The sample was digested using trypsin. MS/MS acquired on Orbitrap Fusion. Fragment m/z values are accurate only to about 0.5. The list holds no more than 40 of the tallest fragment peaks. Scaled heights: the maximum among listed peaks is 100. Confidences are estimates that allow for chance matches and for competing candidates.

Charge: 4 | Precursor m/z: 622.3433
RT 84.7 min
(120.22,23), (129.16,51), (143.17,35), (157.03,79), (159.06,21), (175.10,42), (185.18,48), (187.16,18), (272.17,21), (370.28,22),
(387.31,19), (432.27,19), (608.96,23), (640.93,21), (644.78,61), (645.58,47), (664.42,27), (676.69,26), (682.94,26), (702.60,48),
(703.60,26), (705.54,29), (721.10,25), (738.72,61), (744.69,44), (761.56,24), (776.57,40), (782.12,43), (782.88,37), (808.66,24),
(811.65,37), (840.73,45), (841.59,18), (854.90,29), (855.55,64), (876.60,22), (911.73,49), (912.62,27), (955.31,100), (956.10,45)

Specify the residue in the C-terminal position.
Arginine (R)

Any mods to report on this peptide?
No, none to report.

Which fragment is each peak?
mz,ion
175.10,y1
387.31,y3
702.60,y11++
811.65,y13++
854.90,y14++
911.73,y15++
955.31,y16++
682.94,y17+++
744.69,y19+++
782.12,y20+++
143.17,b2
157.03,y1-H2O
370.28,y3-NH3
664.42,b13-H2O++
721.10,b14-H2O++ or y18+++
120.22,imm. F

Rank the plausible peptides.
AALANHSLSFADFLRDEKLVLR
Probability correct: 0.99